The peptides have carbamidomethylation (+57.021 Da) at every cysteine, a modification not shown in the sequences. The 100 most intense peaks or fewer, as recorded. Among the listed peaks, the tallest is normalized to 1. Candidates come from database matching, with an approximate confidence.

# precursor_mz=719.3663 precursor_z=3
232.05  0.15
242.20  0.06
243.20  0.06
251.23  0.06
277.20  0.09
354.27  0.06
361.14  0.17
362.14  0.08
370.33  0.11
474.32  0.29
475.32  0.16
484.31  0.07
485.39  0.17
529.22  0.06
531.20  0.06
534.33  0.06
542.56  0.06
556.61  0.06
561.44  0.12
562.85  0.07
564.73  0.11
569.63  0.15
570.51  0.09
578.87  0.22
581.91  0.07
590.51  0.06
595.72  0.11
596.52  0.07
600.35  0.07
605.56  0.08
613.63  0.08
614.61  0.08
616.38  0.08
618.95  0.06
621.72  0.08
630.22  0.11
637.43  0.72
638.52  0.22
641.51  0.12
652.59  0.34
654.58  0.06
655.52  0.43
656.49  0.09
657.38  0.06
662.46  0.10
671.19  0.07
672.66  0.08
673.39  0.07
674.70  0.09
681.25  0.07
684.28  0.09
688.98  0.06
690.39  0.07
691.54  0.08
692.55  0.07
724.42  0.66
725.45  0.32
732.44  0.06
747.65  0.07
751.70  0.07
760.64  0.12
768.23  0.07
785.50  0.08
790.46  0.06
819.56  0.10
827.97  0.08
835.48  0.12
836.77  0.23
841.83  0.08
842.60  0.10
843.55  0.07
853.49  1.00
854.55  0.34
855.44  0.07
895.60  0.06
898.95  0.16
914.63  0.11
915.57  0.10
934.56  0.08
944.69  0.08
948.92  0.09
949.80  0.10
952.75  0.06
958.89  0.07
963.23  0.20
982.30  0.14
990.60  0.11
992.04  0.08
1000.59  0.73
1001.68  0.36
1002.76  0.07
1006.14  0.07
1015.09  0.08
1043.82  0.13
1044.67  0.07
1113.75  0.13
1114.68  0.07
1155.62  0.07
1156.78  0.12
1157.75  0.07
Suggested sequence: KLQDKTEAELFESYIEGR (prob. 99%)
Elemental formula: C95H150N24O33 | Error: -1.2 ppm | Precursor neutral mass: 2155.077 Da | Order not shown by the fragments: K1-L2, K5-A8, G17-R18
Ions assigned: y_3 (361.14), y_4 (474.32), y_5 (637.43), y_6 (724.42), y_7 (853.49), y_8 (1000.59), y_9 (1113.75), y_14++ (836.77), b_2 (242.20), b_3 (370.33), b_4 (485.39), b_8 (914.63), b_10 (1156.78), b_10++ (578.87), b_11++ (652.59), b_13++ (760.64), b_16++ (963.23), y_7-H2O (835.48), y_5 isotope (638.52), y_6 isotope (725.45), y_7 isotope (854.55), y_8 isotope (1001.68), y_9 isotope (1114.68), b_10 isotope (1157.75)

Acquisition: Sample from Ovis aries. Conditions of this sample: strain: Ile-de-France; material: granulosa cells from preovulatory follicles; fraction: gel band 4. Proteolysis: trypsin. Analysis was carried out on LTQ Orbitrap Velos. Fragment tolerance: 0.5 m/z.